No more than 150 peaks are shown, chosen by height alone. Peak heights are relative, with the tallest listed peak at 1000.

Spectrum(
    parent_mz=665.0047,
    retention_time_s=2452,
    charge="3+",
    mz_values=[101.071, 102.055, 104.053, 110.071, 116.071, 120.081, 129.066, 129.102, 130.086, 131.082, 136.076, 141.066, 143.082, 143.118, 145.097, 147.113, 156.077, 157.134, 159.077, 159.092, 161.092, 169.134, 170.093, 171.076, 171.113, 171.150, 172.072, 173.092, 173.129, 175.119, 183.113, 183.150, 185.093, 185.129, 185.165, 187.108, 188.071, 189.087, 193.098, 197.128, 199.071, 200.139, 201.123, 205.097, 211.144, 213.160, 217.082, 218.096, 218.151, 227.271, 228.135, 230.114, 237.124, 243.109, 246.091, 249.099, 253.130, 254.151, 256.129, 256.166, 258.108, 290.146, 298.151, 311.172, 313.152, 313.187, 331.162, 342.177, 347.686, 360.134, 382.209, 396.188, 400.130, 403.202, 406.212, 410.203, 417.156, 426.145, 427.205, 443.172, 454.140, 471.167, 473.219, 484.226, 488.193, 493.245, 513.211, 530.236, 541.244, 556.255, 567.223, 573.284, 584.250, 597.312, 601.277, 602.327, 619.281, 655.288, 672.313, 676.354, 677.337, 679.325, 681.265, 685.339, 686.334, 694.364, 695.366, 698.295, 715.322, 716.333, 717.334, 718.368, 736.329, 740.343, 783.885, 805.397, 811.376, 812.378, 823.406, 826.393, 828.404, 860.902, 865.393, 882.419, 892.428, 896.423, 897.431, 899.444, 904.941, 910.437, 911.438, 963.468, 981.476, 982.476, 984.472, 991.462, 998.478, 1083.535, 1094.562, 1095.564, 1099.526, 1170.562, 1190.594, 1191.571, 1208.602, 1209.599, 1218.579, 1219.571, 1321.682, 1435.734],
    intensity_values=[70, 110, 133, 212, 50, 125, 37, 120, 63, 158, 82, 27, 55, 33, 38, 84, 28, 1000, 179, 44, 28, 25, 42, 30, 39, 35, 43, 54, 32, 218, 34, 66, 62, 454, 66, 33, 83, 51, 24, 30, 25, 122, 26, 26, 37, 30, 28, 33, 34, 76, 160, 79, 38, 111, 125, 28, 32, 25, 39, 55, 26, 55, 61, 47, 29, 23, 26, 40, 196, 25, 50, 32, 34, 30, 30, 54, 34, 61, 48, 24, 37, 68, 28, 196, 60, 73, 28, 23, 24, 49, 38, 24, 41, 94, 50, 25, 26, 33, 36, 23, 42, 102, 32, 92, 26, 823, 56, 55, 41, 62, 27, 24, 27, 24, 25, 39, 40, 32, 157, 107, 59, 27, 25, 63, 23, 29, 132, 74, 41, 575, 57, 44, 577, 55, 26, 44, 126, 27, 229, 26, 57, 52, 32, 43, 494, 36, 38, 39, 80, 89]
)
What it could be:
1. ALAGNMNINLASEPIGHDR	firm
Modified residues: none
Calculated monoisotopic mass: 1991.9847 Da
Intensity explained: 68%
Bonds covered: 17 of 18
Neutral mass: 1991.992 Da
Peptide ends: one end was not made by the enzyme
Annotation:
- 101.07: internal AG-28
- 102.06: imm. E
- 104.05: imm. M
- 110.07: imm. H
- 129.07: internal AG
- 131.08: internal AS-28
- 141.07: internal AS-18
- 143.12: internal IG-28
- 157.13: a2
- 159.08: internal AS
- 171.11: internal IG
- 172.07: internal GN
- 175.12: y1
- 183.15: internal PI-28
- 185.13: b2
- 189.09: internal SE-28
- 199.07: internal SE-18
- 200.14: internal NI-28
- 211.14: internal PI
- 217.08: internal SE
- 218.10: internal NM-28
- 228.14: internal NI
- 243.11: internal AGN
- 246.09: internal NM
- 256.17: b3
- 290.15: y2
- 313.19: b4
- 342.18: internal NIN
- 347.69: y6(2+)
- 360.13: internal NMN
- 403.20: y7-18(2+)
- 410.20: b5-17
- 417.16: internal GNMN
- 427.21: y3
- 473.22: internal NMNI
- 484.23: y4
- 541.24: b6-17
- 597.31: y5
- 655.29: b7-17
- 672.31: b7
- 676.35: y6-18
- 677.34: y6-17
- 694.36: y6
- 695.37: y6 13C
- 718.37: y13(2+)
- 783.89: y14(2+)
- 805.40: y7-18
- 823.41: y7
- 860.90: y16-17(2+)
- 882.42: b9-17
- 892.43: y8-18
- 896.42: y17-17(2+)
- 899.44: b9
- 904.94: y17(2+)
- 910.44: y8
- 911.44: y8 13C
- 963.47: y9-18
- 981.48: y9
- 982.48: y9 13C
- 1094.56: y10
- 1095.56: y10 13C
- 1190.59: y11-18
- 1191.57: y11-17
- 1208.60: y11
- 1209.60: y11 13C
- 1321.68: y12
- 1435.73: y13

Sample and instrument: Proteolysis: trypsin. Spectra were acquired by HCD fragmentation.